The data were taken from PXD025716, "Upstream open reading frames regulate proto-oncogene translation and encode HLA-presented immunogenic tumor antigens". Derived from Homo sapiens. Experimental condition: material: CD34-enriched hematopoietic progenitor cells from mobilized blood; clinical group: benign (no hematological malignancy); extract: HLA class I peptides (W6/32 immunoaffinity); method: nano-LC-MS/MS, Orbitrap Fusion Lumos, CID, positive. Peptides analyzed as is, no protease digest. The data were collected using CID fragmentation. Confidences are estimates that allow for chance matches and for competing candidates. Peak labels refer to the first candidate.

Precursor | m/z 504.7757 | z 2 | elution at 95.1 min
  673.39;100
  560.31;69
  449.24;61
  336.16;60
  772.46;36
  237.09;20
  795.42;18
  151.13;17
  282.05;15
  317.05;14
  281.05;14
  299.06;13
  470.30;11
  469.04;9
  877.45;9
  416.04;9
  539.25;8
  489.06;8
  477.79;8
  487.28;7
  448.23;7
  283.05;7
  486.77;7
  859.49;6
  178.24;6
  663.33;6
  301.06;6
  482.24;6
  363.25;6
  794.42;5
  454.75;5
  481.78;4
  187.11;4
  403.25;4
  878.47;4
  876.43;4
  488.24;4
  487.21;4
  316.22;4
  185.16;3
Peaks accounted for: y2 237.09 | y3 336.16 | y4 449.24 | b5 560.31 | b6 673.39 | b7 772.46 | b8 859.49 | internal VS 187.11
Likeliest peptide: FLDALIVSM
Posterior probability: 0.98
Competing matches: none in contention
Modifications: none; Precursor mass error: +0.7 ppm; Intensity explained: 59%; Cleavages seen: 4 of 8; From protein: X-ray repair cross-complementing protein 5 (XRCC5, P13010); Taxon: Homo sapiens; Measured neutral mass: 1007.537 Da